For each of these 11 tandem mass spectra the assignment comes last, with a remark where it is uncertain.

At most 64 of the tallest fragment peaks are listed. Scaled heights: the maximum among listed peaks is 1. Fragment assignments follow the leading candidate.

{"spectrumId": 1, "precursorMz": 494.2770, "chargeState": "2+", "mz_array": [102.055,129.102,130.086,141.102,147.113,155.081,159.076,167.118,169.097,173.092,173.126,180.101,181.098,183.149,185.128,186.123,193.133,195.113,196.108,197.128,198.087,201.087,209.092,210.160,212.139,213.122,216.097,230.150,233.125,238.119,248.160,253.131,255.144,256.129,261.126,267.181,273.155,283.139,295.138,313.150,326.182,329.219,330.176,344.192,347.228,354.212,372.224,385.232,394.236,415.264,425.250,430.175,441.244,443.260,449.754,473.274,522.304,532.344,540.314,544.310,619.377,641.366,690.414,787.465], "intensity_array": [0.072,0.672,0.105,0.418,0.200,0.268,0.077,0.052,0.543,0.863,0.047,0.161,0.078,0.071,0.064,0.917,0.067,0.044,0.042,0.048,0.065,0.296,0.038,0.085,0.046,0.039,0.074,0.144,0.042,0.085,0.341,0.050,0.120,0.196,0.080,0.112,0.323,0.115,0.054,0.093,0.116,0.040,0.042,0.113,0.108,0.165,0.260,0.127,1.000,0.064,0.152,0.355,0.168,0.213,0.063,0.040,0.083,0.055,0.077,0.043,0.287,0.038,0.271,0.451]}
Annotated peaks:
147.11 → y1 +K
248.16 → y2 +T
347.23 → y3 +V
532.34 → y5 +GK
619.38 → y6 +S
690.41 → y7 +A
787.47 → y8 +P
394.24 → y8 2+
201.09 → b2 +AE
129.10 → y1-H2O
130.09 → y1-NH3
230.15 → y2-H2O
329.22 → y3-H2O
385.23 → y8-H2O 2+
449.75 → y9-H2O 2+
173.09 → a2
198.09 → int. ASG-H2O
216.10 → int. ASG
238.12 → int. PAS-H2O
255.14 → int. SGK-H2O
256.13 → int. PAS
273.16 → int. SGK
313.15 → int. PASG
344.19 → int. ASGK
372.22 → int. SGKV
441.24 → int. PASGK
540.31 → int. PASGKV
102.06 → immonium E
Top candidate: AEPASGKVTK
Certainty: 98%

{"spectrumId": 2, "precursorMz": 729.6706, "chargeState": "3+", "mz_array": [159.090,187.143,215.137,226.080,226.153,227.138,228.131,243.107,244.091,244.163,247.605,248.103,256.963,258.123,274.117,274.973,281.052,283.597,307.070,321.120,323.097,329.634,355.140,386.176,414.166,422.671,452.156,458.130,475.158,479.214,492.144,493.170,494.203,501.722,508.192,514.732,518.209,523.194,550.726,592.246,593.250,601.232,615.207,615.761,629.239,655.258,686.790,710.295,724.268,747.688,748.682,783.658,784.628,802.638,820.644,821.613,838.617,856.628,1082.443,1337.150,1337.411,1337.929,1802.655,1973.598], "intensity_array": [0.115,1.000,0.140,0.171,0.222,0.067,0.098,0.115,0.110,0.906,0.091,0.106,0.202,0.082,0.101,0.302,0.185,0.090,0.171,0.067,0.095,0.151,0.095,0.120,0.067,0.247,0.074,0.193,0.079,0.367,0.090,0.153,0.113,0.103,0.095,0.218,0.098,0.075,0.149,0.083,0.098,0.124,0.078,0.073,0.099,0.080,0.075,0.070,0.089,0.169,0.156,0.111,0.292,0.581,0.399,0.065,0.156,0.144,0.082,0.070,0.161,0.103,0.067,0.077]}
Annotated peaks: no ion series assigned
Top candidate: none found

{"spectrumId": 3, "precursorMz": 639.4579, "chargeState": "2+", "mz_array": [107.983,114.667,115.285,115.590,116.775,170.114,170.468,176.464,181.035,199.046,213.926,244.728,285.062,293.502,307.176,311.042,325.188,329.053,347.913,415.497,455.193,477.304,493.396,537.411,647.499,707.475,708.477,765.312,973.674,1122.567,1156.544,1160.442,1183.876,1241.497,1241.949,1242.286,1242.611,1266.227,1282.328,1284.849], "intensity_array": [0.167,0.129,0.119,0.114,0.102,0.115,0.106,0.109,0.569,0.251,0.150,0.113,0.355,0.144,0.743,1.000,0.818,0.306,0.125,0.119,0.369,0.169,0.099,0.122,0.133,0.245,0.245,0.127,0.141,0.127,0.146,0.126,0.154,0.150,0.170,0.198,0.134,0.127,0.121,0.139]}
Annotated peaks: no ion series assigned
Top candidate: unassigned

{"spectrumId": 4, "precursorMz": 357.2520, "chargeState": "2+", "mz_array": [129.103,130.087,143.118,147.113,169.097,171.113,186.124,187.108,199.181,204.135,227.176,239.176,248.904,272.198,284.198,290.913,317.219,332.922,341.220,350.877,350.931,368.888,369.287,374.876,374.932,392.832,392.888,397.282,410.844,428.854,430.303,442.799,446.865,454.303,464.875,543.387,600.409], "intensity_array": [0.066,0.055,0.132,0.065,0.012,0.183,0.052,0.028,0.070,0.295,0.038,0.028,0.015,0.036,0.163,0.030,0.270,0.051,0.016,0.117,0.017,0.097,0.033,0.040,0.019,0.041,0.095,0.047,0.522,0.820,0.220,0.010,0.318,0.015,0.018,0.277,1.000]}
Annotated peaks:
147.11 → y1 +K
204.14 → y2 +G
317.22 → y3 +L
430.30 → y4 +I
543.39 → y5 +L
272.20 → y5 2+
600.41 → y6 +G
171.11 → b2 +LG
284.20 → b3 +L
397.28 → b4 +I
129.10 → y1-H2O
130.09 → y1-NH3
186.12 → y2-H2O
187.11 → y2-NH3
143.12 → a2
369.29 → a4
199.18 → int. LI-CO
227.18 → int. LI
Top candidate: LGLILGK
Certainty: 95%

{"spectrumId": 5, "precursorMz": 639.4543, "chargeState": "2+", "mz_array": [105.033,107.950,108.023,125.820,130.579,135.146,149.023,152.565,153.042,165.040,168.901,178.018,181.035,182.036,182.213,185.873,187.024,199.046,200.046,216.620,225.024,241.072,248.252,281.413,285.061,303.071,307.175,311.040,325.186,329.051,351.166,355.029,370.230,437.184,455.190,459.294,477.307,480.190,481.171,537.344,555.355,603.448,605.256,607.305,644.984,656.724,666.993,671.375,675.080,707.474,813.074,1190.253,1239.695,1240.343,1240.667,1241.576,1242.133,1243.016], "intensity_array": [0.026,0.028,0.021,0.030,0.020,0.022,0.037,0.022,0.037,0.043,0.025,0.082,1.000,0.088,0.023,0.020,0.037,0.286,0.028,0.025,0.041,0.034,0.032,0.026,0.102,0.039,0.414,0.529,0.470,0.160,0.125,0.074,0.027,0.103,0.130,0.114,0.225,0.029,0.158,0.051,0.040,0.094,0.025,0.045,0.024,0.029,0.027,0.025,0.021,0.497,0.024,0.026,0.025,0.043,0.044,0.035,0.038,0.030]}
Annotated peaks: no ion series assigned
Top candidate: no confident match

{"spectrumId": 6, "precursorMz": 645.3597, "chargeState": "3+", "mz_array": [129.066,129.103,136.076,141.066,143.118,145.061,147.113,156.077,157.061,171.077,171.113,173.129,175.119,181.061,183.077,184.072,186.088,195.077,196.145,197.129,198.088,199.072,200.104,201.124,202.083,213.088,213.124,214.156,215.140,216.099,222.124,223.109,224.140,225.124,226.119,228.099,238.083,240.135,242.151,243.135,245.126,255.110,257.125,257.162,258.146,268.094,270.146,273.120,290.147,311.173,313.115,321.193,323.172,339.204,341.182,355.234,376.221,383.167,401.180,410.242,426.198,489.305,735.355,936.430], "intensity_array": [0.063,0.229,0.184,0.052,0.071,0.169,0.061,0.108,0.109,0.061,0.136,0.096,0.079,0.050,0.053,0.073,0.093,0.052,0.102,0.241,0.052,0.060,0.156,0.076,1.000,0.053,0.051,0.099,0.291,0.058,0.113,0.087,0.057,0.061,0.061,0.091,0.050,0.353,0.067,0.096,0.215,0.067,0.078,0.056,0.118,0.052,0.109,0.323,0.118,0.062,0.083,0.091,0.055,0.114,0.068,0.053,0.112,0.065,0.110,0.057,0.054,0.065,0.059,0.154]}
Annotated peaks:
147.11 → y1 +K
376.22 → y3 +TQ
489.31 → y4 +I
240.14 → b2 +(pyro)-QK
339.20 → b3 +V
410.24 → b4 +A
129.10 → y1-H2O
257.16 → y2-H2O
258.15 → y2-NH3
222.12 → b2-H2O
223.11 → b2-NH3
321.19 → b3-H2O
136.08 → immonium Y
Top candidate: (pyro)-QKVAVEKDTGGSYVITQK
Certainty: 80%

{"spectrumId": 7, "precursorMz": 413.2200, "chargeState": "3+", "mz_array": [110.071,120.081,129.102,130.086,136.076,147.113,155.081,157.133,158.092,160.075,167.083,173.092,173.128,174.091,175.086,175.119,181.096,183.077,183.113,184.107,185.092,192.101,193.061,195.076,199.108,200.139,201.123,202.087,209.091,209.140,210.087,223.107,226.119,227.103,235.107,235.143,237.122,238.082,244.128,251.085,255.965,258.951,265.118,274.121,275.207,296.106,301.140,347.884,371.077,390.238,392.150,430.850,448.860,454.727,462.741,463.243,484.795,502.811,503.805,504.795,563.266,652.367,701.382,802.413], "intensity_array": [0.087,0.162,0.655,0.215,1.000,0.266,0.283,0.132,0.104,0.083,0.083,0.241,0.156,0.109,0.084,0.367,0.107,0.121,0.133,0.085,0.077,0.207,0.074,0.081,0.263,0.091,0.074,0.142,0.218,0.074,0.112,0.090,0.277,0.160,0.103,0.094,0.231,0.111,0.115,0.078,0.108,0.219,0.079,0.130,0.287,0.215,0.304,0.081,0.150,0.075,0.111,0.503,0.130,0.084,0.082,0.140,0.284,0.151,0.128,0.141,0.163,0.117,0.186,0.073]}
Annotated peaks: no ion series assigned
Top candidate: none found

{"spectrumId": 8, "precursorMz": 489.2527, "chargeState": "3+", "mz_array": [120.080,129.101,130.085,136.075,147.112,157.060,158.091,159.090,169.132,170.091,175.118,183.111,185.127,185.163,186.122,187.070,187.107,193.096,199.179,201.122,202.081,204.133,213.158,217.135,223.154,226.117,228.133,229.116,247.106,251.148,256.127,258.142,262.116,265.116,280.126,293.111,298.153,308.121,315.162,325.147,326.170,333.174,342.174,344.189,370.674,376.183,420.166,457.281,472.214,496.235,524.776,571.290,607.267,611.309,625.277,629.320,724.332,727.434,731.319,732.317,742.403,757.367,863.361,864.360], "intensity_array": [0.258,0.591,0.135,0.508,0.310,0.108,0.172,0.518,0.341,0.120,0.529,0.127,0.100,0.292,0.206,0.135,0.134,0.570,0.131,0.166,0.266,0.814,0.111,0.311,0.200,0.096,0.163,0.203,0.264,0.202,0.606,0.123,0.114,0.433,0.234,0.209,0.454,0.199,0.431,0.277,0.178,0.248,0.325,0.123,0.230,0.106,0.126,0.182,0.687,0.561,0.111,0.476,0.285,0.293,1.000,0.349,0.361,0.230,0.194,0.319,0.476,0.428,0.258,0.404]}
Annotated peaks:
147.11 → y1 +K
204.13 → y2 +G
333.17 → y3 +E
496.24 → y4 +Y
625.28 → y5 +E
187.07 → b2 +AD
629.32 → b7
315.16 → b7 2+
742.40 → b8 +L
129.10 → y1-H2O
130.09 → y1-NH3
186.12 → y2-H2O
187.11 → y2-NH3
607.27 → y5-H2O
256.13 → b6-NH3 2+
611.31 → b7-H2O
258.14 → a3
344.19 → int. KGGT
136.08 → immonium Y
Top candidate: ADVKGGTLVEYEGK
Certainty: 99%

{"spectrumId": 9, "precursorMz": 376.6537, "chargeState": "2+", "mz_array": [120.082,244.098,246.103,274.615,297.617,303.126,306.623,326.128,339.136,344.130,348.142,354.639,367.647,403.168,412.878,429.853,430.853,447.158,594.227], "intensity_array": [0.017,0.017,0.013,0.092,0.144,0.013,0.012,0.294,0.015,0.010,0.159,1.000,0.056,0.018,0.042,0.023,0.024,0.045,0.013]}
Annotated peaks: no ion series assigned
Top candidate: not identified

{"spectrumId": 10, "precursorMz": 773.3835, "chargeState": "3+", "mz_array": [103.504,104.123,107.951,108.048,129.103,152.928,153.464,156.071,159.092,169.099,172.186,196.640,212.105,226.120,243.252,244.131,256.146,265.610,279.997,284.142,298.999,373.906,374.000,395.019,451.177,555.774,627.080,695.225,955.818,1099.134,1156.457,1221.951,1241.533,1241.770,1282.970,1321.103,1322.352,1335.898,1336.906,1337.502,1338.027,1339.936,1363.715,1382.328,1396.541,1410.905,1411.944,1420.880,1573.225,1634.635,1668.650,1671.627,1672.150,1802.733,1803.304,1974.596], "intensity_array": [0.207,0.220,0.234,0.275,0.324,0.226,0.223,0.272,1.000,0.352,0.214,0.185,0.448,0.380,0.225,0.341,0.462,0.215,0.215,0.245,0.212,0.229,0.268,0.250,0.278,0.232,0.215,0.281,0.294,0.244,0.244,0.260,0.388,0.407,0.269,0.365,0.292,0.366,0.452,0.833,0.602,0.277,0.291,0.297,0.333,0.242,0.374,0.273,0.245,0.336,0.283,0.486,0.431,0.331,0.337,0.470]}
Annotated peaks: no ion series assigned
Top candidate: no confident match

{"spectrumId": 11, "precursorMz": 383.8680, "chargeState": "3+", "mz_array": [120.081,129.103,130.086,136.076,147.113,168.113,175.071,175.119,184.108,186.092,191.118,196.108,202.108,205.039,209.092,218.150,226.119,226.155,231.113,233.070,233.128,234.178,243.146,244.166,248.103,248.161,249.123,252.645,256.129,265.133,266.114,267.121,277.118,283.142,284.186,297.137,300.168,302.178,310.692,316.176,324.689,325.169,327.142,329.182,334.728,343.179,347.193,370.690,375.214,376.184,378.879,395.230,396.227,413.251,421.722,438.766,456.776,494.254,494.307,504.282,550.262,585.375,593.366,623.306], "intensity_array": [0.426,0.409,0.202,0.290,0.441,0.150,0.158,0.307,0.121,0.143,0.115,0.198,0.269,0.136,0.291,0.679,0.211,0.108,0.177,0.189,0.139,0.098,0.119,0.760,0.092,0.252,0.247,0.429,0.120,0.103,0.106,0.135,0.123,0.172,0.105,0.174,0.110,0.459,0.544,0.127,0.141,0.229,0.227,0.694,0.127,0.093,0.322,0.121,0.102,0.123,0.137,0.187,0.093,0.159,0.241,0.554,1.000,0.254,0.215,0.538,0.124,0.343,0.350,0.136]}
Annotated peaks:
147.11 → y1 +K
218.15 → y2 +A
347.19 → y3 +E
623.31 → y5 +EF
243.15 → b2 +NK
300.17 → b3 +G
413.25 → b4 +L
129.10 → y1-H2O
130.09 → y1-NH3
329.18 → y3-H2O
226.12 → b2-NH3
283.14 → b3-NH3
396.23 → b4-NH3
120.08 → immonium F
Top candidate: NKGLNEFEAK
Certainty: 99%

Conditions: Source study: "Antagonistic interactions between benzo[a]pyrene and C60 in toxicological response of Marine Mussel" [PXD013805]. The sample comes from Mytilus galloprovincialis. Digestive gland homogenised in RIPA buffer; 100 µg protein digested by FASP with trypsin, STAGE-tip cleanup; nano RSLC separation, positive ESI on Orbitrap Velos Pro, data-dependent top-10 CID, label-free. Conditions of this sample: material: digestive gland. The proteins had been digested by trypsin. Data acquired on LTQ Orbitrap Velos.